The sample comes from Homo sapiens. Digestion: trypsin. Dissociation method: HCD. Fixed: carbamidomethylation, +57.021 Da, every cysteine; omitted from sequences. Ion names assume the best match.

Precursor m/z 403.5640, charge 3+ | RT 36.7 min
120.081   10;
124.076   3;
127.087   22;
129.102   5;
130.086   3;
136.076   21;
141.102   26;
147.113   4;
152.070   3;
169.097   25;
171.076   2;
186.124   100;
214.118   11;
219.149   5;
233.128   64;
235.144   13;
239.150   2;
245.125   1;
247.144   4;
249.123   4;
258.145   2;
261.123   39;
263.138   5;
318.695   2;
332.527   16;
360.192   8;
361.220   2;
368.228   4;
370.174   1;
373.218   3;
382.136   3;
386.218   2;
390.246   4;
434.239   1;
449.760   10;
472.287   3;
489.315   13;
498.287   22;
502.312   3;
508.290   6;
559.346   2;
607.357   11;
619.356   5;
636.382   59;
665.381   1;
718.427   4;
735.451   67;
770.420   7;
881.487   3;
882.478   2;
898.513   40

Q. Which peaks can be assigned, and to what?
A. 147.113: y1 | 390.246: y3 | 489.315: y4 | 636.382: y5 | 318.695: y5++ | 735.451: y6 | 368.228: y6++ | 898.513: y7 | 449.760: y7++ | 498.287: y8++ | 332.527: y8+++ | 214.118: b2 | 129.102: y1-H2O | 130.086: y1-NH3 | 373.218: y3-NH3 | 472.287: y4-NH3 | 619.356: y5-NH3 | 718.427: y6-NH3 | 881.487: y7-NH3 | 186.124: a2 | 219.149: internal-VF-CO | 233.128: internal-PY-CO | 235.144: internal-YV-CO | 247.144: internal-VF | 261.123: internal-PY | 263.138: internal-YV | 360.192: internal-VPY | 502.312: internal-VFVR | 120.081: imm(F) | 136.076: imm(Y)

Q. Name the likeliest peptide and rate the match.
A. NVPYVFVRSK
Confidence: firm, 99%
Other candidates: none in contention